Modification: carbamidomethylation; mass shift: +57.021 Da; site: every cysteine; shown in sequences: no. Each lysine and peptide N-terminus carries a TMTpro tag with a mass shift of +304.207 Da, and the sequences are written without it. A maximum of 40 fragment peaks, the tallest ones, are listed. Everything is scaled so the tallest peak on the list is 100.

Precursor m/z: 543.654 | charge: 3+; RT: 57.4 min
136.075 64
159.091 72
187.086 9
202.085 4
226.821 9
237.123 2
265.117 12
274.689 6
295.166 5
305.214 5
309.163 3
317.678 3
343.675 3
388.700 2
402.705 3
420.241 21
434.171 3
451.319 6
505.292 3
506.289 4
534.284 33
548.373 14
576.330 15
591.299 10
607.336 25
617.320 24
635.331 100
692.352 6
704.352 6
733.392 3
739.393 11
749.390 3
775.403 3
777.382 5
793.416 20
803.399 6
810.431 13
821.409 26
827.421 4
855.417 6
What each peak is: 136.08: imm(Y); 274.69: y2++; 305.21: cleaved tag; 451.32: y1; 505.29: b2; 548.37: y2; 576.33: b3; 739.39: b4; 810.43: b5
Leading candidate: EAAYALGTPK (almost certain)
Modifications: only the fixed ones; Molecular formula: C62[13C]14H123N13[15N]4O21; Monoisotopic mass: 1627.9431 Da; Share of listed intensity explained: 24%; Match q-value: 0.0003; Residues whose order the peaks leave open: E1-A2, L6-T8

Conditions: Protease: trypsin. Instrument | Orbitrap Fusion Lumos.